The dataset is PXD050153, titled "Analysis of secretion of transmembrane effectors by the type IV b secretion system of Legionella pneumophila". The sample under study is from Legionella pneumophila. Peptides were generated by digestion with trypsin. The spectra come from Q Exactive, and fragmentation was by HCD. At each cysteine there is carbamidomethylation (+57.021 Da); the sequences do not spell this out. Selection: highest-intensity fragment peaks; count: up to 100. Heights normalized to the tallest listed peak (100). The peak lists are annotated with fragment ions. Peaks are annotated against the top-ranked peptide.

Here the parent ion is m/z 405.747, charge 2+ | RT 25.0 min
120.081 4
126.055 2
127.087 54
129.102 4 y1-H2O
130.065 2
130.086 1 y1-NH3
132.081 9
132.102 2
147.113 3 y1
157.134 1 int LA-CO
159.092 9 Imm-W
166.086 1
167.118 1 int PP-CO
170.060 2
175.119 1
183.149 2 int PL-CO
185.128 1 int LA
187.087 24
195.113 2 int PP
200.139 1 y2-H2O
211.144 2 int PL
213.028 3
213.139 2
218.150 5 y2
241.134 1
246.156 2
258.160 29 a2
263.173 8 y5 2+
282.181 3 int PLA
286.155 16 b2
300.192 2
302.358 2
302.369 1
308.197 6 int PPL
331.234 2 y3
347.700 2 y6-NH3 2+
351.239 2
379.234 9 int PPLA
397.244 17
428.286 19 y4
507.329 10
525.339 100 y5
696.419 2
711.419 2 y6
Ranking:
* VWPPLAK (99%)
Mods: none | Monoisotopic mass: 809.4800 Da | Explained intensity: 61% | Bonds covered: 6 of 6 | Protein match: ATP synthase subunit b (atpF, Q5ZR97) | Protein's organism: Legionella pneumophila | Measured neutral mass: 809.479 Da | Specificity: one end was not made by the enzyme